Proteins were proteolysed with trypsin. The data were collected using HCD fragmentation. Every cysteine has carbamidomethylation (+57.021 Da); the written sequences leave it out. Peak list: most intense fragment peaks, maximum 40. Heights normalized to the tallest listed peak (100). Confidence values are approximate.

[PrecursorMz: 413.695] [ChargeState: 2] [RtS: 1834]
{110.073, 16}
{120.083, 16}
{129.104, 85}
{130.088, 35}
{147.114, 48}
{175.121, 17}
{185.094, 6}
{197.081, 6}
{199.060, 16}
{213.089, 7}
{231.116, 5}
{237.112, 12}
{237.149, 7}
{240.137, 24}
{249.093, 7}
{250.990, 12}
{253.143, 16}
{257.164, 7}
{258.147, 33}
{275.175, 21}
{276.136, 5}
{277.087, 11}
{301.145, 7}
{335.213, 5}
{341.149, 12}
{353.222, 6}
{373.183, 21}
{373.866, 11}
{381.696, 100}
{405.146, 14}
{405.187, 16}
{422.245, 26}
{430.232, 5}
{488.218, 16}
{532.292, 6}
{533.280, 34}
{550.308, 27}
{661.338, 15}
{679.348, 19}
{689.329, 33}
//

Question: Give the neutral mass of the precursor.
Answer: 825.375 Da; that is (m/z − 1.00728) times 2.

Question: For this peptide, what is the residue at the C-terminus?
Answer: Lysine, symbol K.

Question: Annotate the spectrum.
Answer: 147.114 (y1 +K) | 275.175 (y2 +Q) | 422.245 (y3 +F) | 550.308 (y4 +Q) | 679.348 (y5 +E) | 277.087 (b2 +M(ox)E) | 405.146 (b3 +Q) | 129.104 (y1-H2O) | 130.088 (y1-NH3) | 257.164 (y2-H2O) | 258.147 (y2-NH3) | 532.292 (y4-H2O) | 533.280 (y4-NH3) | 661.338 (y5-H2O) | 213.089 (b2-CH4SO) | 341.149 (b3-CH4SO) | 488.218 (b4-CH4SO) | 249.093 (a2) | 381.696 (precursor-CH4SO^2) | 405.187 (precursor-NH3^2) | 120.083 (imm. F)

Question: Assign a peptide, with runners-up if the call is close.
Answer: M(ox)EQFQK
Match confidence: 99%
Lower-ranked matches: none close

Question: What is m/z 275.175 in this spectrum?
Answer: The ion y2 gives the peak at m/z 275.175; it corresponds to the last 2 residues (QK), charge 1+.

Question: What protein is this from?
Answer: Hsp90 co-chaperone Cdc37 (CDC37, Q16543), residues 40 to 45.

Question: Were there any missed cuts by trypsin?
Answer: Zero missed sites.

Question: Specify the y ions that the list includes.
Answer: y1, y2, y3, y4 and y5.